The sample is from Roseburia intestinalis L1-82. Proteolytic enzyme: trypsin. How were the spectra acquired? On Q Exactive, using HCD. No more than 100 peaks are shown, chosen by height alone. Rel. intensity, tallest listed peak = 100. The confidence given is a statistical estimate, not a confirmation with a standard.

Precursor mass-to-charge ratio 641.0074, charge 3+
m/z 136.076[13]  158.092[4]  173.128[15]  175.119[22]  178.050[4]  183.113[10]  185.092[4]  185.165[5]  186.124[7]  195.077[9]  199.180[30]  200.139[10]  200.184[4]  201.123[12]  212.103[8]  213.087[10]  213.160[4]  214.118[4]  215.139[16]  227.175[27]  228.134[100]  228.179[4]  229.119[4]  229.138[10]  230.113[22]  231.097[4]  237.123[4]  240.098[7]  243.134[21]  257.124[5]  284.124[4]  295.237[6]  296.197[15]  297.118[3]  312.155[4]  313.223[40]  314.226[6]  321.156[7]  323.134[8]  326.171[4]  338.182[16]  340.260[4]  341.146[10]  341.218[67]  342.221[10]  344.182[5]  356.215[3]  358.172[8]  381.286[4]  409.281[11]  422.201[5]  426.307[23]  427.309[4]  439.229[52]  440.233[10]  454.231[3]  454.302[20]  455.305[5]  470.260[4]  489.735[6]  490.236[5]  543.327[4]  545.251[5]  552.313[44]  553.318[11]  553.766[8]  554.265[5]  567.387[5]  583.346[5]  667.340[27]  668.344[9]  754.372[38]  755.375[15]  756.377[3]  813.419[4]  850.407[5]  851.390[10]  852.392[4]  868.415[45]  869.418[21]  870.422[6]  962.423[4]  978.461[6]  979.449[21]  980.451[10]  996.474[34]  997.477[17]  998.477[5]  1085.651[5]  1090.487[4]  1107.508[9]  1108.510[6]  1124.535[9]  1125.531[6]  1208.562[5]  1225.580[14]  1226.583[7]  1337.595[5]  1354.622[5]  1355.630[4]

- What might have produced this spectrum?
  1. GGLLILETQQNSDITYR, probability 0.99

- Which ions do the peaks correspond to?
    136.076 Y immonium
  158.092 y(1)-NH3
  175.119 y(1)
  199.180 int(LL-CO)
  200.139 a(3)
  200.184 int(LL-CO) iso1
  201.123 int(DI-CO)
  212.103 int(TQ-H2O)
  213.087 int(ET-H2O)
  215.139 int(IT)
  227.175 int(LL)
  228.134 b(3)
  228.179 int(LL) iso1
  229.119 int(DI)
  229.138 b(3) iso1
  230.113 int(TQ)
  231.097 int(ET)
  243.134 int(LE)
  257.124 int(QQ)
  313.223 a(4)
  314.226 a(4) iso1
  321.156 y(2)-NH3
  326.171 int(LET-H2O)
  338.182 y(2)
  340.260 int(LLI)
  341.218 b(4)
  342.221 b(4) iso1
  344.182 int(LET)
  356.215 int(ILE)
  358.172 int(TQQ)
  422.201 y(3)-NH3
  426.307 a(5)
  427.309 a(5) iso1
  439.229 y(3)
  440.233 y(3) iso1
  454.302 b(5)
  455.305 b(5) iso1
  489.735 y(8)-H2O++
  490.236 y(8)-H2O++ iso1
  552.313 y(4)
  553.318 y(4) iso1
  553.766 y(9)-H2O++
  554.265 y(9)-H2O++ iso1
  567.387 b(6)
  667.340 y(5)
  668.344 y(5) iso1
  754.372 y(6)
  755.375 y(6) iso1
  756.377 y(6) iso2
  850.407 y(7)-H2O
  851.390 y(7)-NH3
  852.392 y(7)-NH3 iso1
  868.415 y(7)
  869.418 y(7) iso1
  870.422 y(7) iso2
  978.461 y(8)-H2O
  979.449 y(8)-NH3
  980.451 y(8)-NH3 iso1
  996.474 y(8)
  997.477 y(8) iso1
  998.477 y(8) iso2
  1107.508 y(9)-NH3
  1108.510 y(9)-NH3 iso1
  1124.535 y(9)
  1125.531 y(9) iso1
  1208.562 y(10)-NH3
  1225.580 y(10)
  1226.583 y(10) iso1
  1337.595 y(11)-NH3
  1354.622 y(11)
  1355.630 y(11) iso1

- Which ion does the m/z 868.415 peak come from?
  At m/z 868.415 the ion is y(7), which denotes the last 7 residues (NSDITYR), charge 1+.

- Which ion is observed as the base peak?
  The annotation at m/z 228.134 is b(3), which stands for the first 3 residues (GGL), charge 1+.

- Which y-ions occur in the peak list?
  y1, y2, y3, y4, y5, y6, y7, y8, y9, y10 and y11.

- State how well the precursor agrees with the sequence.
  Calc. m/z 641.0057, error +2.7 ppm.